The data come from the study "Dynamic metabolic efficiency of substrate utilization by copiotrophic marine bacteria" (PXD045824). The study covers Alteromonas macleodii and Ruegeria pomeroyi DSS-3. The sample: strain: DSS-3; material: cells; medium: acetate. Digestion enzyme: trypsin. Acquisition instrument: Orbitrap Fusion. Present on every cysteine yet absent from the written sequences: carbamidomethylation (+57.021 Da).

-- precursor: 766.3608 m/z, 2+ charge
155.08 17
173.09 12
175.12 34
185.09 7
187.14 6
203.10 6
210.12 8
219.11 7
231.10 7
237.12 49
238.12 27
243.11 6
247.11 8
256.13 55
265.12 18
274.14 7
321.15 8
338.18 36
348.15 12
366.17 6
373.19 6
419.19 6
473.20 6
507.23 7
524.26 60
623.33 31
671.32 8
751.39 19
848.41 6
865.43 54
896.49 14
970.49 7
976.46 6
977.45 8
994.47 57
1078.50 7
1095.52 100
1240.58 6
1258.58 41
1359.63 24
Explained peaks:
175.12 y1 +R
338.18 y2 +Y
524.26 y3 +W
623.33 y4 +V
751.39 y5 +Q
865.43 y6 +N
994.47 y7 +E
1095.52 y8 +T
1258.58 y9 +Y
1359.63 y10 +T
173.09 b2 +AT
274.14 b3 +T
321.15 y2-17
507.23 y3-17
848.41 y6-17
976.46 y7-18
977.45 y7-17
1078.50 y8-17
1240.58 y9-18
671.32 y10-18^2+
155.08 b2-18
256.13 b3-18
419.19 b4-18
185.09 internal TT-18
203.10 internal TT
231.10 internal TE
237.12 internal TY-28
243.11 internal NQ
247.11 internal TY-18
265.12 internal TY
348.15 internal TTY-18
366.17 internal TTY
473.20 internal TENQ
Interpretation: ATTYTENQVWYR
P(correct): 0.99
Could also be: none
Modified residues: none | Molecular formula: C69H98N18O22 | Monoisotopic mass: 1530.7103 Da | Mass error: -2.1 ppm | Explained intensity: 91% | Cleavages seen: 10 of 11 | Protein: Carbonic anhydrase (SPO3715, Q5LM49) | Protein positions: 20-31 | Species: Ruegeria pomeroyi | Measured neutral mass: 1530.707 Da